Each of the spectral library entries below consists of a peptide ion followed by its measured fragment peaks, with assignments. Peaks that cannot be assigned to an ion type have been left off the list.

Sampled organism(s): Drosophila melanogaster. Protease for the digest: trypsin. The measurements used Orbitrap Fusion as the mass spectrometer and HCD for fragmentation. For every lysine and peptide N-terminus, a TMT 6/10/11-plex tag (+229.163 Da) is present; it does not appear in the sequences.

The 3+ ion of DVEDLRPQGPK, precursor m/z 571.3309
198.124/22 "int(PQ-CO)"
201.124/17 "int(VE-CO)"
226.118/50 "int(PQ)"
229.118/23 "int(VE)"
230.170/390 "cleaved tag"
270.192/49 "int(LR)"
283.140/19 "int(PQG)"
345.197/193 "b1"
369.720/32 "y5-NH3++"
376.275/168 "y1"
378.234/91 "y5++"
416.270/55 "a2"
444.265/87 "b2"
447.771/34 "y6-NH3++"
456.284/23 "y6++"
473.328/118 "y2"
479.263/59 "b6++"
504.316/20 "y7-NH3++"
512.826/1000 "y7++"
530.349/246 "y3"
545.312/36 "a3"
573.307/141 "b3"
634.860/23 "y9++"
641.381/59 "y4-NH3"
658.408/42 "y4"
670.324/17 "b4-H2O"
684.395/108 "y10++"
688.334/947 "b4"
755.461/328 "y5"
801.418/52 "b5"
894.534/17 "y6-NH3"
940.493/81 "b6-NH3"
Probability correct: 99%

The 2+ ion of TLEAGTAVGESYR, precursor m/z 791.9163
136.076/192 "immonium Y"
158.092/160 "y1-NH3"
175.119/585 "y1"
187.071/53 "int(GE)"
212.103/57 "int(AGT-H2O)"
223.108/222 "int(SY-CO)"
230.113/35 "int(AGT)"
230.170/1000 "cleaved tag"
251.102/77 "int(SY)"
256.092/38 "int(GES-H2O)"
274.103/64 "int(GES)"
303.223/309 "a1"
321.155/155 "y2-NH3"
331.217/692 "b1"
338.182/108 "y2"
408.187/148 "y3-NH3"
416.306/172 "a2"
425.214/494 "y3"
426.291/52 "b2-H2O"
444.301/335 "b2"
545.349/187 "a3"
554.256/35 "y4"
573.344/675 "b3"
594.251/117 "y5-NH3"
611.278/169 "y5"
616.386/49 "a4"
644.381/279 "b4"
693.320/42 "y6-NH3"
701.403/264 "b5"
710.346/122 "y6"
774.456/122 "a6"
781.384/136 "y7"
782.912/155 "parent-H2O++"
784.440/150 "b6-H2O"
802.450/365 "b6"
845.493/72 "a7"
855.477/149 "b7-H2O"
873.488/535 "b7"
882.431/85 "y8"
939.453/309 "y9"
944.561/34 "a8"
972.556/200 "b8"
992.478/45 "y10-H2O"
1010.489/680 "y10"
1029.577/159 "b9"
1121.522/69 "y11-H2O"
1130.621/47 "a10"
1139.531/367 "y11"
1158.618/142 "b10"
1227.644/41 "b11-H2O"
1245.652/58 "b11"
1252.615/384 "y12"
Probability correct: 99%